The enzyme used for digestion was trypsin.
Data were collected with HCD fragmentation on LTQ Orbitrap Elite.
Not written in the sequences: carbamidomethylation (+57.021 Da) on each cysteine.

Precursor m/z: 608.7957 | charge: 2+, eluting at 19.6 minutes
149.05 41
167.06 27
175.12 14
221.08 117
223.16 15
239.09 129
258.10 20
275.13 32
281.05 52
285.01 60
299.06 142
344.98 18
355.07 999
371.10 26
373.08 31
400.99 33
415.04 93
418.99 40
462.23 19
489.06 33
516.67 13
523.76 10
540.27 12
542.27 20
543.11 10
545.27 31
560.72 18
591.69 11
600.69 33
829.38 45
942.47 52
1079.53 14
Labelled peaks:
175.12,y(1) +R
542.27,y(4) +GFY
829.38,y(7) +TAD
942.47,y(8) +I
1079.53,y(9) +H
540.27,y(9)++
275.13,b(2) +HH
Peptide candidates:
* HHITADGFYR (prob. 90%)
Formula: C55H77N17O15
Calculated mass: 1215.5785 Da
Intensity explained: 9%
Backbone bonds with an ion: 5 of 9
Order not fixed by the main ion series: T4-D6, G7-Y9